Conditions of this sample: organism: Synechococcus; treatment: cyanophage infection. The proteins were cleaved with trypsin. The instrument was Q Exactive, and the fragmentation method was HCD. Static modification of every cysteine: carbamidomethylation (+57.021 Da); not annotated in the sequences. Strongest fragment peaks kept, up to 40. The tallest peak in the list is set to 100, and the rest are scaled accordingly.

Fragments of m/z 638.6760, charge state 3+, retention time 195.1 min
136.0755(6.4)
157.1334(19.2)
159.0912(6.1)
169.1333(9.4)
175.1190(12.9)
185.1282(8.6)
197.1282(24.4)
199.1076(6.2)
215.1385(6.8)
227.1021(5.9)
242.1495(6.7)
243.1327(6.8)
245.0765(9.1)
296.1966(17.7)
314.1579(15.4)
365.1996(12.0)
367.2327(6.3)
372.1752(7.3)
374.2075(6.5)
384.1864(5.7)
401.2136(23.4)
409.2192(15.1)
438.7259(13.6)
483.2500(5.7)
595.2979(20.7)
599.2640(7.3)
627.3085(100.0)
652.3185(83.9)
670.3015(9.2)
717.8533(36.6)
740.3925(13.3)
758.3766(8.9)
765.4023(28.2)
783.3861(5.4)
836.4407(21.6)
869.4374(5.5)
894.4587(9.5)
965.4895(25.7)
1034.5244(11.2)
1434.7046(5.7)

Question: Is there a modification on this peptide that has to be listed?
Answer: Modifications to report: none.

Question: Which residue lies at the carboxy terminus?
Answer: Arginine (R)

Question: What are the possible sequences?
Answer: AIPVVPPSSTEALGWSFR [very strong, 99%]

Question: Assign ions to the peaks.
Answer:
mz,ion
157.1334,a2
159.0912,W immonium
169.1333,internal PV-CO
175.1190,y1
185.1282,b2
197.1282,internal PV
242.1495,internal ALG
296.1966,internal PVV
409.2192,y3
483.2500,y8 2+
595.2979,y4
599.2640,internal PPSSTE
652.3185,y5
717.8533,y13 2+
758.3766,y14-H2O 2+
765.4023,y6
836.4407,y7
965.4895,y8
1434.7046,y13

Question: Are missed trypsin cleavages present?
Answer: Missed cleavages: none.

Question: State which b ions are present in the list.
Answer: b2.

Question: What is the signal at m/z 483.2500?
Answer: You are looking at y8 2+ at m/z 483.2500, which corresponds to the last 8 residues (EALGWSFR), charge 2+.